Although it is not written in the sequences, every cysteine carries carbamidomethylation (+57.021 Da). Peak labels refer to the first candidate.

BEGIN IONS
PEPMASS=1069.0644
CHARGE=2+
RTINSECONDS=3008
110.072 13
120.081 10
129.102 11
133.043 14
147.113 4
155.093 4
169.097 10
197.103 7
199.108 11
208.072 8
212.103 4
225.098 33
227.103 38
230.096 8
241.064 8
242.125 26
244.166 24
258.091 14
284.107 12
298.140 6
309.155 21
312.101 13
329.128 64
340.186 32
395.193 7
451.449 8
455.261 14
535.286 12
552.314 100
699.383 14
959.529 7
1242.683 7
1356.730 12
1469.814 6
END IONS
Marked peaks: 552.31 = y5; 329.13 = b3; 227.10 = int PE; 340.19 = int PEL; 244.17 = y2; 309.16 = int PPN; 133.04 = a1; 258.09 = b2; 699.38 = y6; 455.26 = y4; 1356.73 = y13; 535.29 = y5-17; 129.10 = y1-18; 199.11 = int PE-28; 169.10 = int PA; 120.08 = immonium F; 230.10 = a2; 395.19 = int PAPE; 959.53 = y8; 1242.68 = y11; 298.14 = int APE; 1469.81 = y14; 147.11 = y1; 212.10 = int PN
Suggested sequence: CPAPELLGGPSVFIFPPNPK
Confidence: 0.99
Not ruled out: none found
PTMs: only the fixed ones
Molecular formula: C101H153N23O26S
Calculated mass: 2136.1078 Da
Precursor mass error: +3.0 ppm
Matched intensity: 77%
Bond coverage: 11 of 19

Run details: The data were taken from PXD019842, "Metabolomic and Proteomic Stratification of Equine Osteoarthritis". Origin (species): Equus caballus. Sample details: material: synovial fluid; extract: native (no depletion). Digestion of the proteins employed trypsin. Recorded on Q Exactive.